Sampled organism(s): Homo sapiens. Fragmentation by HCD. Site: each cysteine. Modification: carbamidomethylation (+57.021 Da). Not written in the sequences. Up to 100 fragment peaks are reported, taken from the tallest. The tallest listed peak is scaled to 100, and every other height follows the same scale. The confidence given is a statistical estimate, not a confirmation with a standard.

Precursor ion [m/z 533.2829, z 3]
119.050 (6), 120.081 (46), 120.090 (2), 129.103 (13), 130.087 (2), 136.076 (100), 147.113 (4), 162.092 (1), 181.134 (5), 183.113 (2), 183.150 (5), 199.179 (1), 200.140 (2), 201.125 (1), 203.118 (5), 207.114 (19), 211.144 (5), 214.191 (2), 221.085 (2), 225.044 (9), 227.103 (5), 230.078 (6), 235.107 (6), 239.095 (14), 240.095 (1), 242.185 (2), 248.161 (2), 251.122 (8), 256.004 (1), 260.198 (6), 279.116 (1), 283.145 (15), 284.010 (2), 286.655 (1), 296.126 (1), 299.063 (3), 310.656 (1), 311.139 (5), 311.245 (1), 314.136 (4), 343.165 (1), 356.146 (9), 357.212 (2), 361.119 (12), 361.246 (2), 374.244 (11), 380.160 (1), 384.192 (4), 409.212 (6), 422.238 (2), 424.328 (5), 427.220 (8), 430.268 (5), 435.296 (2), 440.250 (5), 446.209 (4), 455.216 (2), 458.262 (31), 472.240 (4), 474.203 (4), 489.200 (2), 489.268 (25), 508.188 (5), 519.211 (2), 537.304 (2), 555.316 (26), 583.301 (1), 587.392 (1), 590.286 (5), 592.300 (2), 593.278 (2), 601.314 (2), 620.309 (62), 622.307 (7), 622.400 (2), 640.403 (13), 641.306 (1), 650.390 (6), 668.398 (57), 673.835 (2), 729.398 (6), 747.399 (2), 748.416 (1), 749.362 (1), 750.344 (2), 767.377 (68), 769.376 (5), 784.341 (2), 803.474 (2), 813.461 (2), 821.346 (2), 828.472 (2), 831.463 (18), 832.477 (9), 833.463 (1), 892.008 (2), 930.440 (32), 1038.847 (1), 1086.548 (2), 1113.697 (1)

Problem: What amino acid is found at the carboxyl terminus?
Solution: K = lysine.

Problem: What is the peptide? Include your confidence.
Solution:
1. KISEPLYFMDNLK | confident, 99%

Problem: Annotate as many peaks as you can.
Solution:
  120.081 imm(F)
  129.103 y1-H2O
  130.087 y1-NH3
  136.076 imm(Y)
  147.113 y1
  183.113 int. IS-H2O
  183.150 int. PL-CO
  201.125 int. IS
  211.144 int. PL
  214.191 a2
  227.103 int. EP
  230.078 int. DN
  242.185 b2
  251.122 int. FM-CO
  260.198 y2
  279.116 int. FM
  283.145 int. YF-CO
  296.126 int. SEP-H2O
  310.656 y5++
  311.139 int. YF
  314.136 int. SEP
  343.165 int. DNL
  357.212 y3-NH3
  361.119 int. MDN
  374.244 y3
  384.192 y6++
  427.220 int. ISEP
  430.268 a4
  440.250 b4-H2O
  458.262 b4
  472.240 y4-NH3
  474.203 int. MDNL
  489.268 y4
  508.188 int. FMDN
  537.304 b5-H2O
  555.316 b5
  620.309 y5
  640.403 a6
  650.390 b6-H2O
  668.398 b6
  749.362 y6-H2O
  750.344 y6-NH3
  767.377 y6
  831.463 b7
  930.440 y7

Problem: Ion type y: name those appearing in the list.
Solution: y1, y2, y3, y4, y5, y6 and y7.

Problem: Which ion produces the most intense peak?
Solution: For m/z 136.076, the assignment is imm(Y): the immonium ion of tyrosine.

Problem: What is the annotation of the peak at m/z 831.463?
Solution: You are looking at b7 at m/z 831.463, which corresponds to the first 7 residues (KISEPLY), charge 1+.

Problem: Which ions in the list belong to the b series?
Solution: b2, b4, b5, b6 and b7.